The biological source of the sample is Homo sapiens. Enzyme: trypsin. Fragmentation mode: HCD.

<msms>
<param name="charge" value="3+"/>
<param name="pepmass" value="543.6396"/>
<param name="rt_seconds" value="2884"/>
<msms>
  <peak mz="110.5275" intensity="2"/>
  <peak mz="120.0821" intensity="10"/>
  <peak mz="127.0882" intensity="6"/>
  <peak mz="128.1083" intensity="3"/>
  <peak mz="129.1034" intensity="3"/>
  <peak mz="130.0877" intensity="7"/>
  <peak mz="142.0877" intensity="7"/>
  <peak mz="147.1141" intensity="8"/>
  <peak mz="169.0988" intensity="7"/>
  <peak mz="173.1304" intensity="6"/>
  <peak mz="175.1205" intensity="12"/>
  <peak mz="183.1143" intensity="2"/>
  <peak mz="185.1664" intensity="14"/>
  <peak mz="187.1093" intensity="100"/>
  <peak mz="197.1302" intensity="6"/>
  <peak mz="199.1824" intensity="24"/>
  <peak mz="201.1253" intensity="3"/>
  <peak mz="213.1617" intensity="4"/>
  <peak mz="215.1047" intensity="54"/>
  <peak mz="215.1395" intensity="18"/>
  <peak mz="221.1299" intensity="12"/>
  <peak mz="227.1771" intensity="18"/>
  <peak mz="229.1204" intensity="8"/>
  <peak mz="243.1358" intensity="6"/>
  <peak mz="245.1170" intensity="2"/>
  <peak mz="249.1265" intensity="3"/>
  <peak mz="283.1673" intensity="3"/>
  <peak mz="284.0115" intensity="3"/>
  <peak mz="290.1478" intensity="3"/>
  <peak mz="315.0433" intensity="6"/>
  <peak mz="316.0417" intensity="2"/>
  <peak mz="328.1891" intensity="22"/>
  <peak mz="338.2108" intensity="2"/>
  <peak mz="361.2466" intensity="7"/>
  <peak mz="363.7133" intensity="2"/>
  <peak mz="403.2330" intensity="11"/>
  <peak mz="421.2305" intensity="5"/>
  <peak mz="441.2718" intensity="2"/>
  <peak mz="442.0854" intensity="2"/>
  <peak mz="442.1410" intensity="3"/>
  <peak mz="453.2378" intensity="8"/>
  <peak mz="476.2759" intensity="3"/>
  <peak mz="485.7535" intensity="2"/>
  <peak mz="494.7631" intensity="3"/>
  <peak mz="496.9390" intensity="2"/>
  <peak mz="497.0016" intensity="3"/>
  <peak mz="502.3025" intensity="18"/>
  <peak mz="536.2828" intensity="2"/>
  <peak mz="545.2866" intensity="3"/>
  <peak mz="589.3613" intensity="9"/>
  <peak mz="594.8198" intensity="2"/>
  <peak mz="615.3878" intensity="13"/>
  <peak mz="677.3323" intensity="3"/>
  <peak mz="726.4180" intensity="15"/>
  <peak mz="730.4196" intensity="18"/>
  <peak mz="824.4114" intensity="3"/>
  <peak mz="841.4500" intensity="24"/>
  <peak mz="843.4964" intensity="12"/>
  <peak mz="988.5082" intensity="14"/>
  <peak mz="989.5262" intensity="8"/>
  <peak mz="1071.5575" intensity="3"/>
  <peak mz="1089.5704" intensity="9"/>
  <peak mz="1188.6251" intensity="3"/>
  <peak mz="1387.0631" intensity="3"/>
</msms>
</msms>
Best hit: DVLLVTFN(+0.98)HLDTIK - 0.99
Elemental formula: C75H121N17O23 | Calculated monoisotopic mass: 1627.8821 Da | Mass error: +9.1 ppm | Order taken from the database: D1-V2, T12-I13
Labelled peaks: imm(F) 120.0821; y1-H2O 129.1034; y1-NH3 130.0877; y1 147.1141; int VT-CO 173.1304; int VT-H2O 183.1143; int VL-CO 185.1664; a2 187.1093; int TI-H2O 197.1302; int LL-CO 199.1824; int VT 201.1253; int VL 213.1617; b2 215.1047; int TI 215.1395; int TF-CO 221.1299; int LL 227.1771; int LD 229.1204; int TF 249.1265; b3 328.1891; y3 361.2466; y6^2+ 363.7133; y7^2+ 421.2305; b4 441.2718; y4 476.2759; y8-H2O^2+ 485.7535; y8^2+ 494.7631; y9-H2O^2+ 536.2828; y9^2+ 545.2866; y5 589.3613; y10^2+ 594.8198; y6 726.4180; y7-NH3 824.4114; y7 841.4500; y8 988.5082; y9-H2O 1071.5575; y9 1089.5704; y10 1188.6251